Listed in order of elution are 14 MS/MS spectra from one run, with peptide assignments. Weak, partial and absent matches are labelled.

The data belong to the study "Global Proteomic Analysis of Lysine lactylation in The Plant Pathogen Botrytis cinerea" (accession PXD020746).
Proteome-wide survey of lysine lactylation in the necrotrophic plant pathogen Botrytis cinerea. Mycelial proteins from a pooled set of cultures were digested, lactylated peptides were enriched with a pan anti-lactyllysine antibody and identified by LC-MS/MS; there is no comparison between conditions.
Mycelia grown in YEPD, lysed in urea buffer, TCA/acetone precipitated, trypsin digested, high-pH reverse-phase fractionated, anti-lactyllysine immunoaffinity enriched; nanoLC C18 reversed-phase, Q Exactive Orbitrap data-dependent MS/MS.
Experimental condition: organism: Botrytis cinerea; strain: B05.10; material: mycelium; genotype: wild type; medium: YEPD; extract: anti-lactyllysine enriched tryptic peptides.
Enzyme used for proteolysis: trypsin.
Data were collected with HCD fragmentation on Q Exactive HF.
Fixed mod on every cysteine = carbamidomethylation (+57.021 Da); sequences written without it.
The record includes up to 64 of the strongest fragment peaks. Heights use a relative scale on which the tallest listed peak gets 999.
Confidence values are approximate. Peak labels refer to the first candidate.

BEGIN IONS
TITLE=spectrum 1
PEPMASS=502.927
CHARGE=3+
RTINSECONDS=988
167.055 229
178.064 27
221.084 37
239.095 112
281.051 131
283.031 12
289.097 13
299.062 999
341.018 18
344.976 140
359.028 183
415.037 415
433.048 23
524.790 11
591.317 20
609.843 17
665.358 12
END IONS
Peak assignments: y_5 (591.317); y_10^2 (609.843); b_2 (289.097); y_11-NH3^2 (665.358); y_8^2 (524.790)
What it could be:
  CQAVK[+86.0368]DKPSM[+15.9949]IK | 20%
  CQAVKDK[+86.0368]PSM[+15.9949]IK | 20%
  something else | 60%
Positional isomers that this scan does not fully resolve.

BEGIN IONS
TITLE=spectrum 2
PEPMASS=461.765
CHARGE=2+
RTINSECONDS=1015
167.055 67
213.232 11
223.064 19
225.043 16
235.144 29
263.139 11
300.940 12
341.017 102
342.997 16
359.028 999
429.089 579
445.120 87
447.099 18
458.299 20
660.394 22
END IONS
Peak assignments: a_2 (235.144); y_5 (660.394); y_3 (458.299); b_2 (263.139)
What it could be:
  VYTTPK[+86.0368]K | 25%
  something else | 75%

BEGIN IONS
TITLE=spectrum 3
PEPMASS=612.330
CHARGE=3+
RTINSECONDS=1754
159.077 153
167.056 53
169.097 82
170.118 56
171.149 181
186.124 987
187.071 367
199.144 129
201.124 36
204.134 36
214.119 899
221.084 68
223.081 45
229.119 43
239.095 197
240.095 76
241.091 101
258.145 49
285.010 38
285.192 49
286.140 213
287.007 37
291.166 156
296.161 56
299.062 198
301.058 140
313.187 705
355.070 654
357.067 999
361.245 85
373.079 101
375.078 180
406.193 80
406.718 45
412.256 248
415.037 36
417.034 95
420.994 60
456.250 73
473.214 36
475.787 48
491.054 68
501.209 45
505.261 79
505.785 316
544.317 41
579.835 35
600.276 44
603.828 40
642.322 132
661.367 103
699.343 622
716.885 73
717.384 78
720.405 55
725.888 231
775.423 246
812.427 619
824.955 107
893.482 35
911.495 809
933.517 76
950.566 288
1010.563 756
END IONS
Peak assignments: b_2 (187.071); y_7 (950.566); y_12^2 (775.423); y_11^2 (725.888); b_3 (286.140); a_2 (159.077); y_13^2 (824.955); y_10^2 (661.367); y_2 (361.245); y_11-H2O^2 isotope (717.384); y_11-H2O^2 (716.885); a_3 (258.145); y_7^2 (475.787); y_8^2 (544.317); y_9^2 (579.835)
What it could be:
  GEVVEYAHPHELLKK[+86.0368] | 45%
  GEVVEYAHPHELLK[+86.0368]K | 45%
Positional isomers that this scan does not fully resolve.

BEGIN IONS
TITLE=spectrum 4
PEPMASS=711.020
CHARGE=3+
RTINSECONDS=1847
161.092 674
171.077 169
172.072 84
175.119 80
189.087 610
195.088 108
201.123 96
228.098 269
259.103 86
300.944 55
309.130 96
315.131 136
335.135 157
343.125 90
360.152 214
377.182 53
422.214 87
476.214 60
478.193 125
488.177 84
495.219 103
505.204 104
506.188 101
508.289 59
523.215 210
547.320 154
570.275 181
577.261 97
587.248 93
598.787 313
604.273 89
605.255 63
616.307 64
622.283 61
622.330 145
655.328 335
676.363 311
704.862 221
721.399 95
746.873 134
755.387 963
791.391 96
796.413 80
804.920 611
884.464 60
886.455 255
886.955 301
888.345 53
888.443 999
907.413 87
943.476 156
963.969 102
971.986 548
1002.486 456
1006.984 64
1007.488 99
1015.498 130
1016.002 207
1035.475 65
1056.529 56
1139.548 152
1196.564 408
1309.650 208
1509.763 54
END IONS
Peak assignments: y_7 (888.443); y_13^2 (755.387); a_2 (161.092); y_14^2 (804.920); b_2 (189.087); y_17^2 (971.986); y_8 (1002.486); y_10 (1196.564); y_11^2 (655.328); y_10^2 (598.787); y_5 (676.363); y_15^2 isotope (886.955); b_3-H2O (228.098); y_15^2 (886.455); y_12^2 (704.862); b_4 (360.152); b_5 (523.215); y_11 (1309.650); y_18^2 isotope (1016.002); y_9^2 (570.275); b_2-H2O (171.077); int. GNY (335.135); y_16^2 (943.476); y_4 (547.320); y_9 (1139.548); y_13-NH3^2 (746.873); y_18^2 (1015.498); int. GH (195.088); b_5-H2O (505.204); a_5 (495.219); b_5-NH3 (506.188); y_18-NH3^2 isotope (1007.488); y_6 (791.391); int. VT (201.123); int. GHN (309.130); b_4-NH3 (343.125); b_6-H2O (604.273); int. IGHN (422.214); int. SGN (259.103); int. GN (172.072); y_14-NH3^2 (796.413); y_1 (175.119); y_18-NH3^2 (1006.984); b_6-NH3 (605.255); b_6 (622.283); y_13 (1509.763); int. NYV (377.182)
What it could be:
  TSGNYVTVIGHNPDEGK[+86.0368]TR | 75%
  something else | 25%

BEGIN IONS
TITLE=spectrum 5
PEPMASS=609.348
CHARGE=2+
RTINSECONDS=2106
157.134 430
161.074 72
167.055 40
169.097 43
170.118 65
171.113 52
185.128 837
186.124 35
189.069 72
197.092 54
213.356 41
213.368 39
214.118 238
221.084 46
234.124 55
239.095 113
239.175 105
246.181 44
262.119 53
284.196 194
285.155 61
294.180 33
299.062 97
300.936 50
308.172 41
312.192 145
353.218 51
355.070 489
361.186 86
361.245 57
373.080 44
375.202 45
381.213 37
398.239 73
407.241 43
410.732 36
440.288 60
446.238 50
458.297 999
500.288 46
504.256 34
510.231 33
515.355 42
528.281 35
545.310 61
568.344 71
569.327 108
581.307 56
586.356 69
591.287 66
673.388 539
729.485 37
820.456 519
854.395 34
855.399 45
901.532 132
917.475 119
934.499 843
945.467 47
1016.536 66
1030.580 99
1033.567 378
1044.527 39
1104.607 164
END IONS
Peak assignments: y_3 (458.297); y_7 (934.499); b_2 (185.128); y_5 (673.388); y_6 (820.456); a_2 (157.134); y_8 (1033.567); int. VN (214.118); b_3 (284.196); y_9 (1104.607); int. PK[+86.0368] (312.192); y_7-NH3 (917.475); y_4-NH3 (569.327); int. VNF (361.186); b_4 (398.239); y_4-H2O (568.344); y_4 (586.356); y_8-NH3 (1016.536); int. AVN (285.155); b_5 (545.310); y_3-H2O (440.288); y_2 (361.245); int. NF-CO (234.124); int. NF (262.119); int. AV (171.113); b_4-NH3 (381.213); y_6^2 (410.732); int. VN-CO (186.124); b_5-NH3 (528.281)
What it could be:
  LAVNFSQPK[+86.0368]K | 60%
  LAVNFSQPKK[+86.0368] | 30%
Positional isomers that this scan does not fully resolve.

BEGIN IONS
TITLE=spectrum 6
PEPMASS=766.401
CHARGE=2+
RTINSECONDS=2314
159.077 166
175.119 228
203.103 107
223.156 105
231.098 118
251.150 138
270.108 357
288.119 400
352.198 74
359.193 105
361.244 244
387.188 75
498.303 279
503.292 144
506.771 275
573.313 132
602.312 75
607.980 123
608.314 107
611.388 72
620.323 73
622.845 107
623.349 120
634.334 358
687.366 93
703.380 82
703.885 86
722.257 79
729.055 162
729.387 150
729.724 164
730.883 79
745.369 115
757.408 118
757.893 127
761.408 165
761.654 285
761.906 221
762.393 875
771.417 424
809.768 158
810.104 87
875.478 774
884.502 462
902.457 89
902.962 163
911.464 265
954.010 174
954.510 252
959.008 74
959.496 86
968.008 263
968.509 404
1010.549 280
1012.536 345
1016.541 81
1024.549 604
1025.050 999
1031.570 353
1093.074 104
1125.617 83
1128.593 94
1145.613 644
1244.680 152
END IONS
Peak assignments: y_8 (1145.613); y_6 (884.502); y_5 (771.417); b_3 (288.119); b_3-H2O (270.108); y_7 (1031.570); y_3 (498.303); y_2 (361.244); b_2 (159.077); y_9 (1244.680); y_8^2 (573.313); p-NH3^2 (757.893); y_9^2 isotope (623.349); y_9^2 (622.845); a_4 (359.193); y_8-NH3 (1128.593); y_10^2 (687.366); y_11^2 (730.883); b_4 (387.188); y_4 (611.388)
What it could be:
  ASEVNFLCIHK[+86.0368]K | 85%
  something else | 15%
Modifications: hydroxyisobutyrylation on K11

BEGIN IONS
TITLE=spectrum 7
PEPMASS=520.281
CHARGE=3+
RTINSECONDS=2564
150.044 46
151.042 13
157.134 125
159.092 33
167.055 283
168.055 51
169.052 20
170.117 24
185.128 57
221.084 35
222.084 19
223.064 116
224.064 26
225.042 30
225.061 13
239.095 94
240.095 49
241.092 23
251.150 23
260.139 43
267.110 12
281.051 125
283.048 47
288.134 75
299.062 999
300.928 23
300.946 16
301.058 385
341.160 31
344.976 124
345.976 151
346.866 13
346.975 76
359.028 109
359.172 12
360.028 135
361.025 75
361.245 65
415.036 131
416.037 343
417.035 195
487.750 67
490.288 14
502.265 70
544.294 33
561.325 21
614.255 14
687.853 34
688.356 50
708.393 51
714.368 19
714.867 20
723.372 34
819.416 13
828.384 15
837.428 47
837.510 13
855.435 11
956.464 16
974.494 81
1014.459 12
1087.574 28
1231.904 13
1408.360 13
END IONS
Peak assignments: a_2 (157.134); y_7 (974.494); y_7^2 (487.750); y_2 (361.245); b_2 (185.128); y_5 (708.393); y_10^2 isotope (688.356); y_6 (837.428); y_11^2 (723.372); y_10^2 (687.853); y_8^2 (544.294); imm(W) (159.092); y_8 (1087.574); y_4 (561.325); y_11-NH3^2 (714.867); y_11-H2O^2 (714.368); y_3 (490.288)
What it could be:
  LATWIHEFAEK[+86.0368]K | 40%
  something else | 60%

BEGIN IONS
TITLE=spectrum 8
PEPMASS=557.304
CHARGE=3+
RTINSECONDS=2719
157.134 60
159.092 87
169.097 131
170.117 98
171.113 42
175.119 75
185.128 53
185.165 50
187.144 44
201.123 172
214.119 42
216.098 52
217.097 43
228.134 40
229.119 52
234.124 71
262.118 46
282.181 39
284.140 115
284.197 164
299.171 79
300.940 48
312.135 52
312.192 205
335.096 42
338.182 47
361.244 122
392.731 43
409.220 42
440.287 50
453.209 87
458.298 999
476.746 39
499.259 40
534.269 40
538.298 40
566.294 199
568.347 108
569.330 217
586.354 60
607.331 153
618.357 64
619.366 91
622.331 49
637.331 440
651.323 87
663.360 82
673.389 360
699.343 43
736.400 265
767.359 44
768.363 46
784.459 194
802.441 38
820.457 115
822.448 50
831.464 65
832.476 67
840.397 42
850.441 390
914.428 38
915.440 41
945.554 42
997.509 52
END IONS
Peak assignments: y_3 (458.298); b_6 (637.331); b_8 (850.441); y_5 (673.389); b_7 (736.400); y_4-NH3 (569.330); int. PK[+86.0368] (312.192); b_5 (566.294); a_2 (201.123); int. LAV (284.197); y_2 (361.244); y_6 (820.457); y_4-H2O (568.347); b_4 (453.209); int. NF-CO (234.124); y_4 (586.354); int. LA-CO (157.134); int. LA (185.128); b_2 (229.119); b_9 (997.509); int. SQ (216.098); y_3-H2O (440.287); a_8 (822.448); int. LSH (338.182); int. NF (262.118); int. VN (214.119); int. AV (171.113); int. SHLA (409.220); a_5 (538.298); b_9^2 (499.259); y_6-H2O (802.441)
What it could be:
  DLSHLAVNFSQPK[+86.0368]K | 85%
  something else | 15%
Modifications: hydroxyisobutyrylation on K13

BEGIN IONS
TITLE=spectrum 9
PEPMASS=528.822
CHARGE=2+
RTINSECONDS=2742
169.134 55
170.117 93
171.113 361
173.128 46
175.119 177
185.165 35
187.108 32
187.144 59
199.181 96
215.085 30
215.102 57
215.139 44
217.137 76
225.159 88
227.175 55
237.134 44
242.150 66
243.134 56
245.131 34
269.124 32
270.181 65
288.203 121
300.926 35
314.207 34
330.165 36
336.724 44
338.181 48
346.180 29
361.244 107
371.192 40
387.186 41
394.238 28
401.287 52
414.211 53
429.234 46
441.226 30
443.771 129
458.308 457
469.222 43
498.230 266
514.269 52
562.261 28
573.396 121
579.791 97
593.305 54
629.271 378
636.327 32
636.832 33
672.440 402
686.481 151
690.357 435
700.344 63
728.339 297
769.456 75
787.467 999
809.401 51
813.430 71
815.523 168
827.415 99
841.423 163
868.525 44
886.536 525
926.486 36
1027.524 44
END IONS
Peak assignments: y_6 (787.467); y_7 (886.536); y_4 (458.308); y_5 (672.440); b_2 (171.113); y_1 (175.119); y_7^2 (443.771); y_2 (288.203); int. IL-CO (199.181); b_3 (270.181); int. VD (215.102); int. IL (227.175); y_3 (401.287); int. VDK[+86.0368] (429.234); y_7-H2O (868.525); y_5^2 (336.724); int. DK[+86.0368]G (387.186); int. DK[+86.0368] (330.165); int. VD-CO (187.108); y_6^2 (394.238)
What it could be:
  GLVDK[+86.0368]GILR | 90%
Modifications: hydroxyisobutyrylation on K5

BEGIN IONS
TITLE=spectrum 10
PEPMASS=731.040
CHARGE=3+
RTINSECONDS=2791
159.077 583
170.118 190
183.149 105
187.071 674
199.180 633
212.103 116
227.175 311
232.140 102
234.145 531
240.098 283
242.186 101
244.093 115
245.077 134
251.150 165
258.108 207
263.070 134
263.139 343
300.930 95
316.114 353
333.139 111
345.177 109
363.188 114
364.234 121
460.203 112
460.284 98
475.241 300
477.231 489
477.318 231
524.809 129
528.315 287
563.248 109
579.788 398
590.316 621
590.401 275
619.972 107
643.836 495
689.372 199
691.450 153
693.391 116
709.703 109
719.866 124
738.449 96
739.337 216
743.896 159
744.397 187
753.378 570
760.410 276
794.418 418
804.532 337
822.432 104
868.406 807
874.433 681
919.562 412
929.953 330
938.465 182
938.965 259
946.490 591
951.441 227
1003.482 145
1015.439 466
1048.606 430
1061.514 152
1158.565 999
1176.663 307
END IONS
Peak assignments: y_7 (868.406); a_2 (199.180); y_5 (590.316); y_6 (753.378); y_2 (234.145); y_4 (477.231); y_8 (1015.439); b_8 (1048.606); b_7 (919.562); b_6 (804.532); b_2 (227.175); b_9 (1176.663); b_5 (590.401); b_4 (477.318); y_8-CH4SO (951.441); b_8^2 (524.809); b_11^2 (719.866); int. ILH (364.234); y_3 (363.188); y_4-NH3 (460.203); p-CH4SO^3 (709.703); y_9-H2O^2 (563.248); y_3-H2O (345.177); b_7^2 (460.284)
What it could be:
  IILHLK[+86.0368]DEQM[+15.9949]DYLNESK | 90%
Modifications: hydroxyisobutyrylation on K6 and oxidation on M10

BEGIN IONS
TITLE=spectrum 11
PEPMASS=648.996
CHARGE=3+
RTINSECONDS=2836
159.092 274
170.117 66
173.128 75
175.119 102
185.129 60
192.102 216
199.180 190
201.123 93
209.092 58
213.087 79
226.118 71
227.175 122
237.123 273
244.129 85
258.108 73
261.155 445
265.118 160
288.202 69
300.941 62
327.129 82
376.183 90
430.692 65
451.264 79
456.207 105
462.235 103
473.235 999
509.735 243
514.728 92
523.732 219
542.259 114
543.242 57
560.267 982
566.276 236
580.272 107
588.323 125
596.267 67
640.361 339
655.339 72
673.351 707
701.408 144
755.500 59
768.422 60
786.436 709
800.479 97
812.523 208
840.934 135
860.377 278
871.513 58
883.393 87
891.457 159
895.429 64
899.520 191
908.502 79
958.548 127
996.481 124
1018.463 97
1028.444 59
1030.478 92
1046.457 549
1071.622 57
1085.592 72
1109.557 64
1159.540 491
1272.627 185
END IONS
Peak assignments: y_4 (473.235); y_5 (560.267); y_7 (786.436); y_6 (673.351); b_7 (1046.457); b_8 (1159.540); y_2 (261.155); b_6 (860.377); imm(W) (159.092); y_4^2 (237.123); int. HEWI (566.276); b_7^2 (523.732); y_8 (899.520); int. IL-CO (199.180); b_9 (1272.627); b_2 (265.118); y_14^2 (891.457); y_13^2 (840.934); int. IL (227.175); y_5-H2O (542.259); b_8^2 (580.272); y_4-NH3 (456.207); a_7 (1018.463); int. LS (201.123); b_7-H2O^2 (514.728); y_3 (376.183); y_2-NH3 (244.129); int. PDN (327.129); int. PD (213.087); int. LS-CO (173.128); y_6-H2O (655.339); y_9 (1085.592); int. K[+86.0368]DHE (596.267); b_6^2 (430.692); y_7-H2O (768.422); b_7-H2O (1028.444); y_5-NH3 (543.242)
What it could be:
  YTK[+86.0368]DHEWILLSPDNK | 90%
Modifications: hydroxyisobutyrylation on K3

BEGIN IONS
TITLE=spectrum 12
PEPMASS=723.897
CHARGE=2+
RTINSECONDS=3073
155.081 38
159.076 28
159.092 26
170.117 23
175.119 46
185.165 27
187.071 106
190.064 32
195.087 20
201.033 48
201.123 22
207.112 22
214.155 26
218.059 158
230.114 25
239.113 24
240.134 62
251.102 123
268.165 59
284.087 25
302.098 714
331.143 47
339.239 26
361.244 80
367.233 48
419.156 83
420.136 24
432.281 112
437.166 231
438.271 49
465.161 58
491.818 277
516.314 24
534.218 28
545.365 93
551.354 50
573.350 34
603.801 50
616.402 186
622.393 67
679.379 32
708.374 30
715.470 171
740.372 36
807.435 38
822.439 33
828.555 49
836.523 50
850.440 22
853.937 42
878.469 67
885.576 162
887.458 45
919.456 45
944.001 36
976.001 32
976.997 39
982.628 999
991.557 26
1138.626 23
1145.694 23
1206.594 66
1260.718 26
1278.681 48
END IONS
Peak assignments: y_9 (982.628); b_3 (302.098); y_9^2 (491.818); a_4 (437.166); y_5 (616.402); y_6 (715.470); y_8 (885.576); y_3 (432.281); b_2 (187.071); y_4 (545.365); y_2 (361.244); int. PGL (268.165); b_4 (465.161); int. PGLVAL (551.354); int. PGLVA (438.271); y_7 (828.555); int. PGLV (367.233); int. PG (155.081); y_10^2 (573.350); a_2 (159.076); y_11 (1260.718); b_3-H2O (284.087); y_10 (1145.694)
What it could be:
  ADDYPGLVALAK[+86.0368]K | 60%
  ADDYPGLVALAKK[+86.0368] | 30%
Positional isomers that this scan does not fully resolve.

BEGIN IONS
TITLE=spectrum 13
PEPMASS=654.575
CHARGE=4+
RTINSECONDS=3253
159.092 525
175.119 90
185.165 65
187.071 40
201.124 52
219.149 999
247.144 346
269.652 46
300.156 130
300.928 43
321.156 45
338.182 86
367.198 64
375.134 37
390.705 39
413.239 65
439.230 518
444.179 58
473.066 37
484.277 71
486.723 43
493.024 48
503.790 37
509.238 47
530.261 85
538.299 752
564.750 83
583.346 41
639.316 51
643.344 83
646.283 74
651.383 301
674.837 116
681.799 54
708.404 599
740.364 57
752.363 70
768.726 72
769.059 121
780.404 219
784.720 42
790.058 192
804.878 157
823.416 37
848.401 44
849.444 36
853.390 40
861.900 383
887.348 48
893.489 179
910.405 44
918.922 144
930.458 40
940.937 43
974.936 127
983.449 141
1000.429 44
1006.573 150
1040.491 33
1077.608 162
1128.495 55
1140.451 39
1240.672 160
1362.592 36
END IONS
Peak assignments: a_2 (219.149); b_15^2 (861.900); b_2 (247.144); y_6 (780.404); y_7 (893.489); y_9 (1077.608); y_10 (1240.672); y_8 (1006.573); y_4 (530.261); y_5 (643.344); y_3 (367.198); b_15-NH3^2 (853.390); y_15^2 (930.458); y_6^2 (390.705); y_8^2 (503.790)
What it could be:
  FVLSN[+0.9840]GHACM[+15.9949]LQYALLHLYGYK | 90%
Modifications: deamidation on N5 and oxidation on M10

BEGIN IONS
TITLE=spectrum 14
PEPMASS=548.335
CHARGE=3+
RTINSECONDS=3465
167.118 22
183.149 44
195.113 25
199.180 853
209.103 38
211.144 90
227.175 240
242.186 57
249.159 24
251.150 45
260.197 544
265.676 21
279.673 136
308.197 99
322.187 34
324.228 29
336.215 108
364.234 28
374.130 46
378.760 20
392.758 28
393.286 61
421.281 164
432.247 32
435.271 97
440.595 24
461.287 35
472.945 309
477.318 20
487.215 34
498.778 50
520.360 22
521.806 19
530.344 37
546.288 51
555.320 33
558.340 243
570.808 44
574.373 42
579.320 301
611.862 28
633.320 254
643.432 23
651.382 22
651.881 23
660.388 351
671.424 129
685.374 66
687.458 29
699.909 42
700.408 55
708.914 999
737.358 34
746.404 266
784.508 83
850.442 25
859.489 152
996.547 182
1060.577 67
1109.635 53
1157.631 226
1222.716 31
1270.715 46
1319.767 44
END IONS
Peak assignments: y_13^2 (708.914); a_2 (199.180); y_2 (260.197); y_12^2 (660.388); y_13^3 (472.945); y_7 (746.404); y_6 (633.320); int. PPLIH (558.340); b_2 (227.175); y_9 (996.547); b_4 (421.281); y_8 (859.489); int. PPLIHL (671.424); int. IPP (308.197); int. IP (211.144); b_7 (784.508); a_4 (393.286); y_2-H2O (242.186); y_13-NH3^2 (700.408); y_10 (1109.635); y_5 (546.288); y_9^2 (498.778); int. SNGD (374.130); int. IH (251.150); y_12 (1319.767); int. IP-CO (183.149); int. PLIHL (574.373); y_13-H2O^2 (699.909); int. PLIH (461.287); y_10^2 (555.320); y_4 (432.247); y_11 (1222.716); b_3 (324.228); int. PLIHLL (687.458); int. LIH (364.234); b_7^2 (392.758); y_11^2 (611.862); int. PP (195.113); y_12^3 (440.595); y_12-NH3^2 (651.881); int. PP-CO (167.118); y_12-H2O^2 (651.382); int. LIHL (477.318)
What it could be:
  IIPPLIHLLSNGDLK | 99%
Modifications: none
Termini: one end was not made by the enzyme